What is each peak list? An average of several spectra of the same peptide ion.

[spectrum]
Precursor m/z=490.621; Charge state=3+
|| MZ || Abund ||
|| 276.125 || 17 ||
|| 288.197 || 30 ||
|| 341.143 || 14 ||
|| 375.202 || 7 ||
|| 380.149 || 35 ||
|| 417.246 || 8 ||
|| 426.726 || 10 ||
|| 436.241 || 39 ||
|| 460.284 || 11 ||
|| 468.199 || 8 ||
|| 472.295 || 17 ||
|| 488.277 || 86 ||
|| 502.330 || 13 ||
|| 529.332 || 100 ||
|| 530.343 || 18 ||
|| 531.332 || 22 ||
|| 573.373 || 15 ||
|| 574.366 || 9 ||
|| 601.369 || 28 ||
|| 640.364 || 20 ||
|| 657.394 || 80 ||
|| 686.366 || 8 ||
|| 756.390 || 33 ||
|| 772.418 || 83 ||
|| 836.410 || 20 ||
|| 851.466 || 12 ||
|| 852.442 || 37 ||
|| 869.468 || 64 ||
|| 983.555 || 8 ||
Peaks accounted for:
- y2 +LR, 288.197
- y5 +GIA, 529.332
- y6 +Q, 657.394
- y7 +D, 772.418
- y8 +P, 869.468
- b3 +AFG, 276.125
- b4 +V, 375.202
- b5 +L, 488.277
- b6 +I, 601.369
- y6-NH3, 640.364
- y8-H2O, 851.466
- y8-NH3, 852.442
- y8-NH3^2, 426.726
- a5, 460.284
- a6, 573.373
- internal PDQ, 341.143
- internal FGVL, 417.246
- y5 13C, 530.343
- a6 13C, 574.366
Peptide: AFGVLIPDQGIALR
Estimated confidence: 99%
Formula: C68H112N18O18
Monoisotopic mass: 1468.8402 Da
Explained intensity: 76%
Bonds covered: 8 of 13
Order not shown by the fragments: A1-G3, G10-A12, L13-R14

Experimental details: The sample material stems from Zea mays. Frag. method: CID.